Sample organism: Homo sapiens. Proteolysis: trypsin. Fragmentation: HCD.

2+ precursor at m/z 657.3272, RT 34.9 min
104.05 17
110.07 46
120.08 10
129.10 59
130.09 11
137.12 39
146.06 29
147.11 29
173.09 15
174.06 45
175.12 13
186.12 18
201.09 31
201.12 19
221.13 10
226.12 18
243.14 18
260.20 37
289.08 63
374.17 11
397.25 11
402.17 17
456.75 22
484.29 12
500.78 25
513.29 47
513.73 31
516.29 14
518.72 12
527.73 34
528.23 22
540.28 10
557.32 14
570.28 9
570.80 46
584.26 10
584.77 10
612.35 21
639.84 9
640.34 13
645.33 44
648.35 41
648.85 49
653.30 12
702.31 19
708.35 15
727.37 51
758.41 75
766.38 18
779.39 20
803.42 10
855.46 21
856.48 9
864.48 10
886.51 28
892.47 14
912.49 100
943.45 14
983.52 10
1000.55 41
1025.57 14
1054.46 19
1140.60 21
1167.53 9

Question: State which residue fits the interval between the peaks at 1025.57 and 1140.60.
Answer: The spacing of 115.03 matches aspartate (D), whose residue mass is 115.03.

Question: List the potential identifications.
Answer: (+42.01)-MDLGKDQSHLK (confident)

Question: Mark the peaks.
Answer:
912.49 → y8
289.08 → b2
129.10 → y1-H2O
727.37 → y6
513.29 → y9 2+
110.07 → imm. H
570.80 → y10 2+
174.06 → b1
260.20 → y2
527.73 → b9 2+
146.06 → a1
147.11 → y1
456.75 → y8 2+
855.46 → y7
612.35 → y5
1140.60 → y10
1054.46 → b9
702.31 → b6
186.12 → internal GK
402.17 → b3
104.05 → imm. M
1025.57 → y9
484.29 → y4
518.72 → b9-H2O 2+
130.09 → y1-NH3
374.17 → a3
397.25 → y3

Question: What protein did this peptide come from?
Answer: Hemogen (HEMGN, Q9BXL5), residues 1 to 11.

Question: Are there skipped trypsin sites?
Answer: The count is 1, after K5.